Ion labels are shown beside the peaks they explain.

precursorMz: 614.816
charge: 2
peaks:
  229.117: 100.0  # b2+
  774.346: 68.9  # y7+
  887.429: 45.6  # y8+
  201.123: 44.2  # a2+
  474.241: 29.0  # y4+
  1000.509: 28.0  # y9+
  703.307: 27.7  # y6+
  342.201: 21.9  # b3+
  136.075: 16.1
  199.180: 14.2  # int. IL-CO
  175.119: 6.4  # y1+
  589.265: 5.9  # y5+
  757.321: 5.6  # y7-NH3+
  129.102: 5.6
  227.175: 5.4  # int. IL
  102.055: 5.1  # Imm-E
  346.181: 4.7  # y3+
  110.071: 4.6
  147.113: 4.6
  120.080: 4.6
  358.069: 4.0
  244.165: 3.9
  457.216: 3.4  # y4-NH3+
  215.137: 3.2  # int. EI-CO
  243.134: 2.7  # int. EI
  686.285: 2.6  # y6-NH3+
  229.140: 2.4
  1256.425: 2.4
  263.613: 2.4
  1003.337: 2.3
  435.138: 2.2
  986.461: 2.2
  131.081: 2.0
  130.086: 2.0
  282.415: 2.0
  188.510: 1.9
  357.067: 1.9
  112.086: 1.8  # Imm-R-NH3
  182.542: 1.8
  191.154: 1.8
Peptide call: VEILANDQGNR
Reliability: 50%
Other contenders: VEIIANDQGNR (prob. 50%)

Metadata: This sample is of Saccharomycopsis capsularis origin. The study tests whether the conserved tRNA-Leu(CAG) gene in Saccharomycopsis yeasts leads to leucine translation of CUG codons, which are normally read as serine. This dataset holds proteomics of wild-type S. capsularis grown vegetatively on YPD agar, measured as whole cell lysates or pseudo-fractions. Protein digestion was performed with trypsin. Acquired on Q Exactive. Peaks come from MaxQuant's processed lists, in which most multiply charged fragments are given as 1+.